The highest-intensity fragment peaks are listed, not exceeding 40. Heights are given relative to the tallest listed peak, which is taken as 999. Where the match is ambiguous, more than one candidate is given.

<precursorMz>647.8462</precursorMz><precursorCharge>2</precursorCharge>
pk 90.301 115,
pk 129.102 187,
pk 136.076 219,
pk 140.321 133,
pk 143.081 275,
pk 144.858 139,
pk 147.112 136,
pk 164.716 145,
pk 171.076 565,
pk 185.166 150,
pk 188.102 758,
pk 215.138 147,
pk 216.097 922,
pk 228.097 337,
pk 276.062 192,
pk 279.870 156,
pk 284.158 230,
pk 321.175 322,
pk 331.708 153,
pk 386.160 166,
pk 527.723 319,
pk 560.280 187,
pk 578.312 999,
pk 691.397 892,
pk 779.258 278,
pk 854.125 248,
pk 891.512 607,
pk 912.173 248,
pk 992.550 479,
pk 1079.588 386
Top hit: NTSTSIIGTVSSK, very high, 99%
Modifications: none
Precursor mass error: +0.2 ppm
Intensity explained: 56%
Bonds covered: 7 of 12
Protein match: Sec16 Sec23-binding domain-containing protein (GSPATT00038907001, A0CRZ0)
Measured neutral mass: 1293.678 Da
Peaks accounted for: y1-H2O at 129.102; y1 at 147.112; a2 at 188.102; b2 at 216.097; y3 at 321.175; y6 at 578.312; y7 at 691.397; y9 at 891.512; y10 at 992.550; y11 at 1079.588

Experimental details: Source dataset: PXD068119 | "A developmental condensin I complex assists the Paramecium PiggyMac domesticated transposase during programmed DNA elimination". Origin (species): Paramecium tetraurelia. Protease used: trypsin. For these measurements the instrument was timsTOF Pro 2.